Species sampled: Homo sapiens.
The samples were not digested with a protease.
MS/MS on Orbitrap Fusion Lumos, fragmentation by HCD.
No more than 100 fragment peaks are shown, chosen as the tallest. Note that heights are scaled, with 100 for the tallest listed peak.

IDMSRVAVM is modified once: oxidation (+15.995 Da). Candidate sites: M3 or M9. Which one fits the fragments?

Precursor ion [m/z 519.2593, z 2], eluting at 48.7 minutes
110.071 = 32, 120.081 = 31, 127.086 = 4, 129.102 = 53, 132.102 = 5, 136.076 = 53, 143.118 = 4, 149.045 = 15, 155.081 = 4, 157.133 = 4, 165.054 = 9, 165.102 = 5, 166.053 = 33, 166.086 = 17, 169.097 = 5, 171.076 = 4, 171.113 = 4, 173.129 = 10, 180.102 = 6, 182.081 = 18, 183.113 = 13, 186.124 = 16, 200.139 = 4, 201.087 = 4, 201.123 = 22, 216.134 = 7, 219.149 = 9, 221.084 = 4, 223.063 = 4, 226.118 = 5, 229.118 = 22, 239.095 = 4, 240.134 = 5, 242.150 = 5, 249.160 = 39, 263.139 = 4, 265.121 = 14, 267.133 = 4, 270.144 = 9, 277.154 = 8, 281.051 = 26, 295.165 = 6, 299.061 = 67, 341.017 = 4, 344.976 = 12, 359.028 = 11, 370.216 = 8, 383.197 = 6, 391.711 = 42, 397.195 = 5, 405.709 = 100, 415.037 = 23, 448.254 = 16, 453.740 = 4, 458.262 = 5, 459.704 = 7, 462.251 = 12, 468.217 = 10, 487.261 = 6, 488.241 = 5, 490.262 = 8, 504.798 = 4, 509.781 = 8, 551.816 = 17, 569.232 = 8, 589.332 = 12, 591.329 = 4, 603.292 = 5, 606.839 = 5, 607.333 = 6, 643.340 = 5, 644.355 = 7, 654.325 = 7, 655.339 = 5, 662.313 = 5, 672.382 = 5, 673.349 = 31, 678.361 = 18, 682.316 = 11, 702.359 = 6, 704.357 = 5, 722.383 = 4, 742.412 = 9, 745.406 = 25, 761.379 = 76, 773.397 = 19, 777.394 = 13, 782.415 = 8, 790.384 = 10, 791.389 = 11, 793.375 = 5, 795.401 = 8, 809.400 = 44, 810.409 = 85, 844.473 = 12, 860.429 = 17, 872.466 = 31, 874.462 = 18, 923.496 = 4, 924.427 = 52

ion(s): y1 at 166.053, b7 at 773.397 and b8 at 872.466 | fits: M9 | does not fit: M3. Modified at M9: IDMSRVAVM[Oxidation].

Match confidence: 99%
Fragment ions: y1 166.05; a2 201.12; b2 229.12; y2 265.12; p-CH4SO 2+ 487.26; y5 591.33; b5 603.29; y6 678.36; b6 702.36; a7 745.41; b7 773.40; y7-H2O 791.39; y7 809.40; a8 844.47; y8-CH4SO 860.43; b8 872.47; y8 924.43